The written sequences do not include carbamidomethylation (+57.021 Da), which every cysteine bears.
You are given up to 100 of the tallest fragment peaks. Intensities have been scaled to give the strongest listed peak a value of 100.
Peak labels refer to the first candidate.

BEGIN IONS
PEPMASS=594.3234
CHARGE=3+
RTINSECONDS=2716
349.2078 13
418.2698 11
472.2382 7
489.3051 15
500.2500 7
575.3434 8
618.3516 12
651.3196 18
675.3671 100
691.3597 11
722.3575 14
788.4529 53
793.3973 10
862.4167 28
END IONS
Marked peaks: 418.2698 [y4]; 489.3051 [y5]; 618.3516 [y6]; 651.3196 [b6]; 675.3671 [y7]; 722.3575 [b7]; 788.4529 [y8]; 793.3973 [b8]; 862.4167 [b9-18]
Peptide candidates:
  VAM(diox)IGFAASLLGEALTGK	0.35
Measured neutral mass: 1779.948 Da

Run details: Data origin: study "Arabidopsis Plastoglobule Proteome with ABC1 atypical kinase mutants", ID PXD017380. The sample analysed here came from Arabidopsis thaliana. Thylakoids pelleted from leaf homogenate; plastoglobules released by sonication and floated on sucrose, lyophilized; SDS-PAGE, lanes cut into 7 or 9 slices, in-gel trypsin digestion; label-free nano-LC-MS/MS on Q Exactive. Experimental condition: strain: Col-0; time: 2.5 weeks growth; medium: soil, 16 hour photoperiod. Digestion of the proteins employed trypsin. Instrument of acquisition: Q Exactive.